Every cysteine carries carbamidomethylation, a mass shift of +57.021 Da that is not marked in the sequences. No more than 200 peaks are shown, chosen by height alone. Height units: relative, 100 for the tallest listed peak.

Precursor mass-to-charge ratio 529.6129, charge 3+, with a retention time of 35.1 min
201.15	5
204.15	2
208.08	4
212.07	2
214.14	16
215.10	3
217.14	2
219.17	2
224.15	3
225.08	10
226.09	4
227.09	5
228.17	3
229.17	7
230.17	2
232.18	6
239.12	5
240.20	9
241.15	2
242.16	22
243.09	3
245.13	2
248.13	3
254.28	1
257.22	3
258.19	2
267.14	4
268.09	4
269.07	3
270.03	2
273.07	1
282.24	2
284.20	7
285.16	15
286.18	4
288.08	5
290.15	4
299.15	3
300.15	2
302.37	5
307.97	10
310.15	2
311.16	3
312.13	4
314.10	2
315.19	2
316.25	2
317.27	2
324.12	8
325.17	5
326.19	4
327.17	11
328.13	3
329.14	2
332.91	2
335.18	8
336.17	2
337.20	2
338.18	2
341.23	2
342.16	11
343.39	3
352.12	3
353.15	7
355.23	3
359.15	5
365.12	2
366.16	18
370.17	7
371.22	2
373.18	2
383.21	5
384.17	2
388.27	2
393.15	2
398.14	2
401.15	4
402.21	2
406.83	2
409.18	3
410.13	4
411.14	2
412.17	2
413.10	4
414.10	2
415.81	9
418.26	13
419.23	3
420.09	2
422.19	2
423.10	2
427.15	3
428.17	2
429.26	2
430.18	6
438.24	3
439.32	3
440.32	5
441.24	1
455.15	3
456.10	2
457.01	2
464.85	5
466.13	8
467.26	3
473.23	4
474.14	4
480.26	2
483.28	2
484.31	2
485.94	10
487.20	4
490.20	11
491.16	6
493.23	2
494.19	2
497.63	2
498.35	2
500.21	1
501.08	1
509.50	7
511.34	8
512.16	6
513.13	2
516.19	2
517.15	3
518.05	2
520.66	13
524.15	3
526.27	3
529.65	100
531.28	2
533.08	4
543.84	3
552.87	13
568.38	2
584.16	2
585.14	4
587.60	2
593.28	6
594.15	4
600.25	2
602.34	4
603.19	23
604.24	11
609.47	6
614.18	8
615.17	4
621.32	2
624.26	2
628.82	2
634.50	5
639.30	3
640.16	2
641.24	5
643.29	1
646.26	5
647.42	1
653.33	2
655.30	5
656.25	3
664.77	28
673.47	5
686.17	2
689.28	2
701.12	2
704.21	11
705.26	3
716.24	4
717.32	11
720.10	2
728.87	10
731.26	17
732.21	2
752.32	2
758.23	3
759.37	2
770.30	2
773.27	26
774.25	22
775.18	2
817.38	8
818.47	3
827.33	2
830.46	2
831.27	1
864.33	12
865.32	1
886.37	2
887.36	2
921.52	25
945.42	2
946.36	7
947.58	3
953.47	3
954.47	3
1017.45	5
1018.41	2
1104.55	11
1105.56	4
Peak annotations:
ion	m/z
a2	214.14
b2	242.16
y2	248.13
y3	335.18
a3	342.16
b3	370.17
b3 isotope	371.22
y7^2	409.18
y4	466.13
y4 isotope	467.26
b4	483.28
y9^2	509.50
y10^2	552.87
y5	603.19
y5 isotope	604.24
y11^2	609.47
b6	641.24
y12^2	673.47
y6	704.21
y6 isotope	705.26
b7	770.30
y7	817.38
y7 isotope	818.47
y8	946.36
y9	1017.45
y9 isotope	1018.41
y10	1104.55
y10 isotope	1105.56
Leading candidate: LQQLSAELTHMSTK
Confidence in the match: very strong, 99%
Other contenders: none in contention
Molecular formula: C67H115N19O23S | Calculated monoisotopic mass: 1585.8134 Da | Backbone bonds with an ion: 11 of 13 | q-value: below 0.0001 | Protein's organism: Bacillus subtilis | Neutral mass: 1585.817 Da | Order not fixed by the main ion series: L1-Q2, T13-K14

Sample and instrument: The sample was sourced from Bacillus subtilis subsp. subtilis NCIB 3610 = ATCC 6051 = DSM 10. Digested with trypsin. These are HCD spectra. Fragment tolerance: 0.5 m/z.